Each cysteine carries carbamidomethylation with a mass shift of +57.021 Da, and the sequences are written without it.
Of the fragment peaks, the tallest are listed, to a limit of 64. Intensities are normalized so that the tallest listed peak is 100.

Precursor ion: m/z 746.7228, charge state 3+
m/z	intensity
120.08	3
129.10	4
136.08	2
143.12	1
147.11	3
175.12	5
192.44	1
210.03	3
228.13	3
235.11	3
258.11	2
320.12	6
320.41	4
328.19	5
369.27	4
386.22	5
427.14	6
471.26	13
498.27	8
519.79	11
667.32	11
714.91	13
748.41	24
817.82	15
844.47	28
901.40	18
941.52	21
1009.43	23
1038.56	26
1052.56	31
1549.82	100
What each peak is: 844.47 y8, 1038.56 y10, 941.52 y9, 471.26 y9++, 519.79 y10++, 175.12 y1, 120.08 imm(F)
First choice: SVKDM[+15.9949]PIVQDAPPPGGFPTIR
Posterior probability: 0.60
Neutral mass: 2237.147 Da

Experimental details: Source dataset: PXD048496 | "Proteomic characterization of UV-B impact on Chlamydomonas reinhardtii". In terms of species, the sample is from Chlamydomonas reinhardtii. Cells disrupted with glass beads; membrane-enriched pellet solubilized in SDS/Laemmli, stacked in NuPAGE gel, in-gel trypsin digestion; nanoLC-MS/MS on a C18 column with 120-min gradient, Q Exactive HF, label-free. The sample: material: cells, membrane-enriched pellet; treatment: UV-B; time: 16 h; medium: High Salt Medium. The protein sample was treated with trypsin for digestion. MS instrument: Q Exactive HF.